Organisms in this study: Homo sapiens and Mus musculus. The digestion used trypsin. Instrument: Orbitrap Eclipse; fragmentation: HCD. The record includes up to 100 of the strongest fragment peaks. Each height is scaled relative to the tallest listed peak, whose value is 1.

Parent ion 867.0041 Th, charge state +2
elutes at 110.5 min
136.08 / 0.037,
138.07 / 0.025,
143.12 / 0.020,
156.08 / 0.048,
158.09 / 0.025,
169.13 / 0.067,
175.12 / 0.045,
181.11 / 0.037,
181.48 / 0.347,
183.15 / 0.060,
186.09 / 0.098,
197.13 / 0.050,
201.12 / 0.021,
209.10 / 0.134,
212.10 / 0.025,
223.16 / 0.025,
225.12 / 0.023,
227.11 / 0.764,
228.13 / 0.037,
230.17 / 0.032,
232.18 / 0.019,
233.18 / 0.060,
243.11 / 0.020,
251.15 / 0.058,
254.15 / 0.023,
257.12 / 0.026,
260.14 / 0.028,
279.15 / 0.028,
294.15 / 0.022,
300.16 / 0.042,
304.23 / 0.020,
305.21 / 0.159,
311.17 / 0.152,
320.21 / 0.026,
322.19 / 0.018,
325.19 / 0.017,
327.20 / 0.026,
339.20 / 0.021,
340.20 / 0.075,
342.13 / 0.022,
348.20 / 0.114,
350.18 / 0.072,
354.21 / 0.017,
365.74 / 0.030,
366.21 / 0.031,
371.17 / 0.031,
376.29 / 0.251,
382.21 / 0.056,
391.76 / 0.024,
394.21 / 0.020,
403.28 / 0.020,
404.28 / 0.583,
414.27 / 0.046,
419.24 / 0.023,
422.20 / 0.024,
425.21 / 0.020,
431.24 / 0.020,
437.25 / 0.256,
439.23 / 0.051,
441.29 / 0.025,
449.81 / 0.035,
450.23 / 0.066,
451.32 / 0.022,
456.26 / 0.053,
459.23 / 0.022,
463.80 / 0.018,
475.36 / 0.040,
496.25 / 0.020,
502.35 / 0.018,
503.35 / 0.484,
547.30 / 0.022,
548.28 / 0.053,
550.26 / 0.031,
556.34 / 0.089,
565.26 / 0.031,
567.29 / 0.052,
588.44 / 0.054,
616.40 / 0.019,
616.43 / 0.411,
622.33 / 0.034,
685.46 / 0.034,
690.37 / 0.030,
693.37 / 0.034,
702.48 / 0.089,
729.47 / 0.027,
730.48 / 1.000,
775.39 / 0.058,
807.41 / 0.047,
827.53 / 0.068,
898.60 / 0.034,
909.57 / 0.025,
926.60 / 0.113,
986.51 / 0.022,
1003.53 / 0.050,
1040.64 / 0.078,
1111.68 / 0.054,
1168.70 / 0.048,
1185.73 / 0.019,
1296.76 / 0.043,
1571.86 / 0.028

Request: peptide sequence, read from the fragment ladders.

From precursor m/z 867.0041 and charge 2+, the neutral mass comes to 1731.994 Da.

The y series goes from the C-terminus, and its starting value is water plus a proton (19.018):
y2 227.11: +208.09 = a gap consistent with A + H
y3 340.20: +113.09 = L/I
y4 437.25: +97.05 = P
y6 622.33: +185.08 = a gap consistent with A + N, or G + Q
y7 693.37: +71.04 = A
y8 807.41: +114.04 = N
y10 1003.53: +196.12 = a gap consistent with P + V
Mass difference, last y ion to MH+: 729.47 = a gap of unknown composition

b-ion ladder, read starting at the N-terminus, from a single proton (1.007):
b1 404.28: +403.27 = V with the terminal +304.21
b2 503.35: +99.07 = V
b3 616.43: +113.08 = L/I
b4 730.48: +114.05 = N
b5 827.53: +97.05 = P
b6 926.60: +99.07 = V
b7 1040.64: +114.04 = N
b8 1111.68: +71.04 = A
b9 1168.70: +57.02 = G
b10 1296.76: +128.06 = Q

Putting the steps together: (tmtpro)-VVLNPVNAGQPL[208.09 Da]. This is not a full sequence. Any L could be I.

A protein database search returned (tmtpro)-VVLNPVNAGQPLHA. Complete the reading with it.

208.09: HA, 208.096 by calculation
Peptide mass: 1731.996 Da (calculated).

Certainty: very high
Assignments:
- int(NA-CO), 158.09
- int(PV-CO), 169.13
- int(NA), 186.09
- int(PV), 197.13
- y2-H2O, 209.10
- int(NP), 212.10
- int(LH-CO), 223.16
- y2, 227.11
- int(LN), 228.13
- int(NAG), 243.11
- int(LH), 251.15
- int(AGQ), 257.12
- whole tag, 305.21
- int(NPV), 311.17
- y3-H2O, 322.19
- int(LNP), 325.19
- int(VLN), 327.20
- int(QPL), 339.20
- y3, 340.20
- int(PLH), 348.20
- int(NAGQ), 371.17
- a1, 376.29
- int(PVNA), 382.21
- b1, 404.28
- y4-H2O, 419.24
- int(NPVN), 425.21
- y4, 437.25
- int(PVNAG), 439.23
- a2, 475.36
- b2, 503.35
- y5-NH3, 548.28
- int(PVNAGQ), 567.29
- a3, 588.44
- b3, 616.43
- y6, 622.33
- y7, 693.37
- a4, 702.48
- b4, 730.48
- y8, 807.41
- b5, 827.53
- a6, 898.60
- b6-NH3, 909.57
- b6, 926.60
- y10-NH3, 986.51
- y10, 1003.53
- b7, 1040.64
- b8, 1111.68
- b9, 1168.70
- b10, 1296.76